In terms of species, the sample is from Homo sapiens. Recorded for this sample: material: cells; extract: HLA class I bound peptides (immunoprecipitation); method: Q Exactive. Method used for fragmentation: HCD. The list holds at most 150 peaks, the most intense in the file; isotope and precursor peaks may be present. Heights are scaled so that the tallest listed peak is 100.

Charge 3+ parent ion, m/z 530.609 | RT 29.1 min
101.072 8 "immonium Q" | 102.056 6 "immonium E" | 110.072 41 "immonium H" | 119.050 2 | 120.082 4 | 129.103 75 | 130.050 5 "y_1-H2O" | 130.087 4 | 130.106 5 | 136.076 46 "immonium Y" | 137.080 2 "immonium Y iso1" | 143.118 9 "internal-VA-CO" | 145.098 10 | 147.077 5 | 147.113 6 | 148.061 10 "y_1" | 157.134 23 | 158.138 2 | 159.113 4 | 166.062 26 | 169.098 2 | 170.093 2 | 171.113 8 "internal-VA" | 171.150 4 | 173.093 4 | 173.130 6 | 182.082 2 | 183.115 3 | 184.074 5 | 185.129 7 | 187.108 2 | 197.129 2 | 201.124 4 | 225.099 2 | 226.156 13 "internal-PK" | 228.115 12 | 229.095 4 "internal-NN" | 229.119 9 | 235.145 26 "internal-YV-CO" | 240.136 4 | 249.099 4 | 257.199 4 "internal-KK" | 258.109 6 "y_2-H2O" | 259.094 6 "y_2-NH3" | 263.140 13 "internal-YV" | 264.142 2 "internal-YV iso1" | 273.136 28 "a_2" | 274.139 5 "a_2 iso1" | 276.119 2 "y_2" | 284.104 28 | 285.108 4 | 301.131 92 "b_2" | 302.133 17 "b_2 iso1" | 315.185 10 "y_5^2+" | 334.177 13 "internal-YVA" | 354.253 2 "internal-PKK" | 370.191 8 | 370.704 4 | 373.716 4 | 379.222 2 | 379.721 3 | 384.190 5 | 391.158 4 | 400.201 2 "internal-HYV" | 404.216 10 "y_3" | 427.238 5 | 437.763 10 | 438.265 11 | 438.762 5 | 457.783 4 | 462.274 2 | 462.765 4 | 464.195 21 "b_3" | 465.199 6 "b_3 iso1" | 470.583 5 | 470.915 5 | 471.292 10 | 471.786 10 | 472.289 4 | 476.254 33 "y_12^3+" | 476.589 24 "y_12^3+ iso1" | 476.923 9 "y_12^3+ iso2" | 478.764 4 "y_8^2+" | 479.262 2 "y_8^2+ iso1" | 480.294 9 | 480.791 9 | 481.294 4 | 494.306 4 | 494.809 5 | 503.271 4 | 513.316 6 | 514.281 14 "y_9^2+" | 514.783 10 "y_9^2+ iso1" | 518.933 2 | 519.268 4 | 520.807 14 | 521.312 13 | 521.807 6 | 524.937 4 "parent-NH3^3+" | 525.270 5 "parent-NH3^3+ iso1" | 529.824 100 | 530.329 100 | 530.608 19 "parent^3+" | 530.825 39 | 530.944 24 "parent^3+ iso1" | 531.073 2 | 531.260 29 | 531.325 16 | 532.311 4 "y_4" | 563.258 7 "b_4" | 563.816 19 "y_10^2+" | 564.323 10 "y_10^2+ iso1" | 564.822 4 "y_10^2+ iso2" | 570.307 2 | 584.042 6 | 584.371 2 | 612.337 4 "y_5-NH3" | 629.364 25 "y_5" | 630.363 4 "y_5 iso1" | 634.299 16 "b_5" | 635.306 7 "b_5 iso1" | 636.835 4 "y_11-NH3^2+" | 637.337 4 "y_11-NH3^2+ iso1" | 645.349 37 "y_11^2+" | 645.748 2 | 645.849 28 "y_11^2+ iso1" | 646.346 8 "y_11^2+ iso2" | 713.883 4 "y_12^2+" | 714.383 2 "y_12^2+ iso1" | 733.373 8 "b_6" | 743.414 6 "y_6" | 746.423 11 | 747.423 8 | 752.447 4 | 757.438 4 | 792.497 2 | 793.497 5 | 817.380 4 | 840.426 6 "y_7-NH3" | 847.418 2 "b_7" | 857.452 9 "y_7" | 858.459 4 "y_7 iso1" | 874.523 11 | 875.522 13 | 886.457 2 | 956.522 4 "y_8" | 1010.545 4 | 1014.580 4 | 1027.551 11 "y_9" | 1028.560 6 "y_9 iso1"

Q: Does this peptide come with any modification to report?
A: No, there is none to report.

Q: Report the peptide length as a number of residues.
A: It has 13 residues.

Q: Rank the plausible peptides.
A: {"YHYVAVNNPKKQE": "99%"}